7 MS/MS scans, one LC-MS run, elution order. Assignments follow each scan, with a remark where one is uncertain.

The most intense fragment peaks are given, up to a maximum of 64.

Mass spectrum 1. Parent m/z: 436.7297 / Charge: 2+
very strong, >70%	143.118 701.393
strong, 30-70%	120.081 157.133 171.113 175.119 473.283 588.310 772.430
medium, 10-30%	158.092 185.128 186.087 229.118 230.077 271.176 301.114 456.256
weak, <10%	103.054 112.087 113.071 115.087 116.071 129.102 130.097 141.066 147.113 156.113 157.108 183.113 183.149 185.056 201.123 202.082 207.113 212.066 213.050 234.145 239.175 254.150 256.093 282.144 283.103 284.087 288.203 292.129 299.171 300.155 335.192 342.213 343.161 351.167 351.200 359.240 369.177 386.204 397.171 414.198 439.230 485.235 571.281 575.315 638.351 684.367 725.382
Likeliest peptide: FSGFVTSK, probability 0.75
Measured neutral mass: 871.445 Da
Assigned peaks: imm(F) at 120.081; y1-H2O at 129.102; y1 at 147.113; a2 at 207.113; y2 at 234.145; b3 at 292.129; y3 at 335.192; y6 at 638.351; y7 at 725.382
Looks chimeric with: VALDNAIR (2+, m/z 436.25): b2 at 171.113; y1 at 175.119; y2 at 288.203; y3 at 359.240; y4 at 473.283; y5 at 588.310; y6 at 701.393; y7 at 772.430

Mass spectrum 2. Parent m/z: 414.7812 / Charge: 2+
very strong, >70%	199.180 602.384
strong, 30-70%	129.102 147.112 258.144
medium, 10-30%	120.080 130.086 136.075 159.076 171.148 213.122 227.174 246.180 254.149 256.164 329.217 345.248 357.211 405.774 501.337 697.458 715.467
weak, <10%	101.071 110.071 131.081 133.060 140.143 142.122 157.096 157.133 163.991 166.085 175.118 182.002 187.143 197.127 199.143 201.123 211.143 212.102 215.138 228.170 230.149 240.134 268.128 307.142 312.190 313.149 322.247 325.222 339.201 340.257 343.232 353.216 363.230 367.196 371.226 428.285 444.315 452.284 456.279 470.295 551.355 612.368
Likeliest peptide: ILTGVVVK, probability 0.99
Modifications: none | Elemental formula: C39H73N9O10 | Calculated mass: 827.5480 Da | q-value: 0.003 | Source protein: Small ribosomal subunit protein uS17 (bma-rps-11, A0A0J9XUF9) | Species: Brugia malayi | Measured neutral mass: 827.548 Da
Assigned peaks: y1-H2O at 129.102; y1-NH3 at 130.086; TG-CO internal at 131.081; y1 at 147.112; GV internal at 157.096; TG internal at 159.076; VV-CO internal at 171.148; LT-CO internal at 187.143; LT-H2O internal at 197.127; VV internal at 199.143; a2 at 199.180; LT internal at 215.138; b2 at 227.174; y2-H2O at 228.170; TGV-H2O internal at 240.134; y2 at 246.180; GVV internal at 256.164; TGV internal at 258.144; y3 at 345.248; TGVV internal at 357.211; LTGV internal at 371.226; prec-H2O²⁺ at 405.774; y4 at 444.315; y5 at 501.337; y6 at 602.384; y7-H2O at 697.458; y7 at 715.467

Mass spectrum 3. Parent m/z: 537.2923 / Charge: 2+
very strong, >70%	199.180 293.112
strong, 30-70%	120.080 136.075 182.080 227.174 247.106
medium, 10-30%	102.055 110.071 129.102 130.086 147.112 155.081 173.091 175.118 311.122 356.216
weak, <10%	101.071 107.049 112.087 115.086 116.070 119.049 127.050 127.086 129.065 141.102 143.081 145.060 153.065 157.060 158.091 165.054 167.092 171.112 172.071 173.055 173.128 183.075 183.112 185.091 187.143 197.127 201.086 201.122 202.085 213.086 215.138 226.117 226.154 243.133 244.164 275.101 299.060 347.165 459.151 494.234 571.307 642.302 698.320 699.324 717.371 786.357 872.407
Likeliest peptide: unknown
Measured neutral mass: 1072.570 Da

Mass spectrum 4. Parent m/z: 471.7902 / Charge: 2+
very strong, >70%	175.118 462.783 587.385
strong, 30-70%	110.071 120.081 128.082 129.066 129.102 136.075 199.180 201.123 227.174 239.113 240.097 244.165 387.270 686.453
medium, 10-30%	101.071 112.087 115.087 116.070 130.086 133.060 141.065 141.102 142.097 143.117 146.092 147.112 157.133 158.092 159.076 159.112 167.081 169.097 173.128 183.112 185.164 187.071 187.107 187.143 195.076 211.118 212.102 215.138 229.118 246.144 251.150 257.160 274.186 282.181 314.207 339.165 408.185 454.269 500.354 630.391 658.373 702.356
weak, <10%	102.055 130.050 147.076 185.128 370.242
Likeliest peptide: QQVSLLVR, probability 0.98
Modifications: none | Elemental formula: C41H75N13O12 | Calculated mass: 941.5658 Da | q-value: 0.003 | Source protein: Prohibitin (bma-phb-2, A0A0K0IZY5) | Species: Brugia malayi | Measured neutral mass: 941.566 Da
Assigned peaks: a1 at 101.071; imm(R-NH3) at 112.087; y1-NH3 at 158.092; y1 at 175.118; b2-H2O at 239.113; b2-NH3 at 240.097; y2-NH3 at 257.160; y2 at 274.186; SLL internal at 314.207; b3-NH3 at 339.165; y3-NH3 at 370.242; y3 at 387.270; prec-H2O²⁺ at 462.783; y4 at 500.354; y5 at 587.385; y6 at 686.453

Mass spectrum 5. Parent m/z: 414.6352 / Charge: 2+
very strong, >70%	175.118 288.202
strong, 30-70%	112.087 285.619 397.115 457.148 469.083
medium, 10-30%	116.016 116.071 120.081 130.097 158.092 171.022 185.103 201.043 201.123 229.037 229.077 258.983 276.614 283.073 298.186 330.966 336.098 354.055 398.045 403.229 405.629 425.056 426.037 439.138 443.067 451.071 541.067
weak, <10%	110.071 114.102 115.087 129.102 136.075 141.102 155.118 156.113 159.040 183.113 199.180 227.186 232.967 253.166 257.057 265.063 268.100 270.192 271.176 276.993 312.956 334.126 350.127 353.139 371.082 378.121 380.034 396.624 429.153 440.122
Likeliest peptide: none found
Measured neutral mass: 827.256 Da

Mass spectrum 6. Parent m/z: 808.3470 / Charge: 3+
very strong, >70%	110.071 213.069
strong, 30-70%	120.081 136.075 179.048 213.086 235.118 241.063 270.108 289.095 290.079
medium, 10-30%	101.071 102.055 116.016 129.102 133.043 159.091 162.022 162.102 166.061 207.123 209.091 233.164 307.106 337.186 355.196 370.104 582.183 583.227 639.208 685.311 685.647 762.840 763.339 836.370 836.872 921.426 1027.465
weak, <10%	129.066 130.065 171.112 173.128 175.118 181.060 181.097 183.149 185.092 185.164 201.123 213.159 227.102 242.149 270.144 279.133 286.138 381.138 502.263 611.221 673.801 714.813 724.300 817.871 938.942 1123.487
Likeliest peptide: unidentified
Measured neutral mass: 2422.019 Da

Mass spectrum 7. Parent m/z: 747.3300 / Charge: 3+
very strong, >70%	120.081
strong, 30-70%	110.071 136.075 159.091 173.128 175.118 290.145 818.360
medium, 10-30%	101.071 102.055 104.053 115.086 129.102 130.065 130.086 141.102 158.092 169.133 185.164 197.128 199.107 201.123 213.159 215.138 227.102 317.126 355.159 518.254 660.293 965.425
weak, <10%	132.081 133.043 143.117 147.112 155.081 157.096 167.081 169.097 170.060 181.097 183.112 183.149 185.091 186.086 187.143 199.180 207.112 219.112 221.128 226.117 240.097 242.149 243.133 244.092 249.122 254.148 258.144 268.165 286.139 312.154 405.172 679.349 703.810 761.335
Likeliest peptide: SIMGQWMSPEQFGNELDDR, probability 0.99
Modifications: none | Elemental formula: C95H142N26O33S2 | Calculated mass: 2238.9674 Da | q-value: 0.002 | Source protein: Phosphoenolpyruvate carboxykinase [GTP] (bma-pck-1, A0A0J9XT10) | Species: Brugia malayi | Measured neutral mass: 2238.968 Da
Assigned peaks: imm(Q) at 101.071; imm(E) at 102.055; imm(M) at 104.053; imm(F) at 120.081; SP-CO internal at 157.096; y1-NH3 at 158.092; imm(W) at 159.091; SP-H2O internal at 167.081; a2 at 173.128; y1 at 175.118; b2-H2O at 183.112; SP internal at 185.091; GQ internal at 186.086; PE-CO internal at 199.107; b2 at 201.123; EL-CO internal at 215.138; PE internal at 227.102; EL internal at 243.133; NE internal at 244.092; y2 at 290.145; MGQ internal at 317.126; PEQ internal at 355.159; y3 at 405.172; y4 at 518.254; y11²⁺ at 660.293; y12²⁺ at 703.810; y6 at 761.335; y7 at 818.360; y8 at 965.425

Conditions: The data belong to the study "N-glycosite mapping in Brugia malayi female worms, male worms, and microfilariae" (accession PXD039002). The sample was sourced from Brugia malayi. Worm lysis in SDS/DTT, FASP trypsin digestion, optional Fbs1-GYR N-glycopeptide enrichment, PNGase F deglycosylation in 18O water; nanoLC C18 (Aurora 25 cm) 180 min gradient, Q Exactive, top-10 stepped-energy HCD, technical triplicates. Experimental condition: material: microfilariae; time: microfilariae; treatment: PNGase F deglycosylation in 18O water; extract: total tryptic peptides (no enrichment). Proteins were proteolysed with trypsin. Fragmentation: HCD; instrument: Q Exactive.